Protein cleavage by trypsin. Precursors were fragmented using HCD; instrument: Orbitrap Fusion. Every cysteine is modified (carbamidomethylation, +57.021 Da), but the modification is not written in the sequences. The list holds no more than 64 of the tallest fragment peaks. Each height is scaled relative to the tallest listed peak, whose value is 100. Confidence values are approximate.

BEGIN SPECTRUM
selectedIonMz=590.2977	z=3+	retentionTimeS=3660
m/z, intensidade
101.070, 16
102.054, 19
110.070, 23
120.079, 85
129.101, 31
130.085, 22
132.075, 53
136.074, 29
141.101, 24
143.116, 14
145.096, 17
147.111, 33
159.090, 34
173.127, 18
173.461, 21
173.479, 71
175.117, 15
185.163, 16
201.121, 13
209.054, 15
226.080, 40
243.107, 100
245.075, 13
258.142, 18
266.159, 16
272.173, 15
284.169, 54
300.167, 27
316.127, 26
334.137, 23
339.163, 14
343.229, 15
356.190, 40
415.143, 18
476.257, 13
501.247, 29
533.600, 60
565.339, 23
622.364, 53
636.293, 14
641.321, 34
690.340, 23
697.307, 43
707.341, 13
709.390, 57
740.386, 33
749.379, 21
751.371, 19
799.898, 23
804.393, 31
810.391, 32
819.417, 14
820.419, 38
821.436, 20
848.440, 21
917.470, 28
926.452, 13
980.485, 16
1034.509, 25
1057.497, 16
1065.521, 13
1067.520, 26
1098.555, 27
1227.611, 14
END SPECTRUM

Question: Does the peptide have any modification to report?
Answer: No, there is none to report.

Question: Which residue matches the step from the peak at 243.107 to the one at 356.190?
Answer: A difference of 113.083 is observed; it matches leucine or isoleucine (L/I), residue mass 113.084.

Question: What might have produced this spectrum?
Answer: NQLWEFNQSGPAIHK [0.99]

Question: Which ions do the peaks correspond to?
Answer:
101.07	imm. Q
102.05	imm. E
110.07	imm. H
120.08	imm. F
129.10	y1-H2O
130.09	y1-NH3
147.11	y1
159.09	imm. W
226.08	b2-NH3
243.11	b2
266.16	y2-H2O
284.17	y2
339.16	b3-NH3
356.19	b3
476.26	y9^2+
565.34	y5
622.36	y6
707.34	y12^2+
709.39	y7
819.42	y14-NH3^2+
820.42	y8-NH3
1098.56	y10
1227.61	y11

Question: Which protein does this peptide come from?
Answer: [Protein ADP-ribosylarginine] hydrolase (H4Q32_016711, A0ABQ8M6U0), residues 14 to 28 (other genes whose proteins hold it: 1).

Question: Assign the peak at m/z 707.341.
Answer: m/z: 707.341 | Ion: y12^2+ | Description: the last 12 residues (WEFNQSGPAIHK), charge 2+

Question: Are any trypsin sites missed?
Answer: It has none.

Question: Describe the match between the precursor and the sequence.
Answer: Computed m/z 590.2970, giving +1.1 ppm error.